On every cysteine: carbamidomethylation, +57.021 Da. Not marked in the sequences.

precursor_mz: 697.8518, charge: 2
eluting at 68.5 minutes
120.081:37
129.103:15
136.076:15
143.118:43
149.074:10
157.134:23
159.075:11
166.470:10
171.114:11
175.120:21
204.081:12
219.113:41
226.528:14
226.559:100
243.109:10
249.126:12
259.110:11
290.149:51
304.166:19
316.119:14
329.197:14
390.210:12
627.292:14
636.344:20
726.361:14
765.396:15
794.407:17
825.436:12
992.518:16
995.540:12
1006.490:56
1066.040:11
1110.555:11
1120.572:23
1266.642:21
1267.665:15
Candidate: FAAVPDVYLDER
Probability correct: 99%
Modifications: none
Molecular formula: C64H95N15O20
Calculated monoisotopic mass: 1393.6878 Da
Mass error: +0.9 ppm
Explained intensity: 34%
Peaks accounted for: 120.08 -> immonium F | 136.08 -> immonium Y | 175.12 -> y1 | 219.11 -> b2 | 290.15 -> b3 | 304.17 -> y2 | 794.41 -> y6 | 1006.49 -> y8
Likely co-fragmented peptide: EFGANLEFVTNR (2+, m/z 698.85): 390.21 -> y3 | 636.34 -> y5 | 765.40 -> y6 | 992.52 -> y8 | 1120.57 -> y10

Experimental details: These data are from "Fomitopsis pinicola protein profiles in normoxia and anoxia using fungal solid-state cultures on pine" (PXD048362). The biological material was derived from Fomitopsis pinicola. Protease: trypsin. MS/MS acquired on Orbitrap Exploris 480.